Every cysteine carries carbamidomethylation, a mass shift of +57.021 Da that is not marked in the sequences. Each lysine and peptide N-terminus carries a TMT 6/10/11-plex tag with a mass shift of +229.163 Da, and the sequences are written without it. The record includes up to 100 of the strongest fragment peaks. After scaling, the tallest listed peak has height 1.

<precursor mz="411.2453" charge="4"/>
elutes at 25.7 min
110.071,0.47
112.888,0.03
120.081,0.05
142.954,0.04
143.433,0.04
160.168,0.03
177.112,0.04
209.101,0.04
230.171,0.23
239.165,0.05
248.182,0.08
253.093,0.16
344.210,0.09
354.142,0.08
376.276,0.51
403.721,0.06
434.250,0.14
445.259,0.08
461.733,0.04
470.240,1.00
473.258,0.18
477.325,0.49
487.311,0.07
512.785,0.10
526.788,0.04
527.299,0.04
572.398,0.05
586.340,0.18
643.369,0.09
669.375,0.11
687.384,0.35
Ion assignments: y1 +K (376.276); y2 +T (477.325); y2^2 (239.165); b1 +N (344.210); b2 +E (473.258); b3 +L (586.340); b4 +T (687.384); b6^2 +HD (470.240); b7^2 +I (526.788); y3-H2O (572.398); b4-H2O (669.375); b5-H2O^2 (403.721); b6-NH3^2 (461.733); a2 (445.259); int HD (253.093); int THD (354.142); immonium H (110.071); intact tag (230.171)
Call: NELTHDIITK
Estimated confidence: 0.99
Formula: C67[13C]8H126N16[15N]2O22; Matched intensity: 84%

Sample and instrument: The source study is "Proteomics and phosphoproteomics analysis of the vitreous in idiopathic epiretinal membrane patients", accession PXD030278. Sample origin: Homo sapiens. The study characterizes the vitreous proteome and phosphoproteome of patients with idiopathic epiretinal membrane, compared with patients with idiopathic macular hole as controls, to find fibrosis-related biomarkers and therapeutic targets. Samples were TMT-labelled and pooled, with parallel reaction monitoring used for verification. Recorded for this sample: material: vitreous humor. Proteins were proteolysed with trypsin. Instrument = Orbitrap Exploris 480; fragmentation = HCD.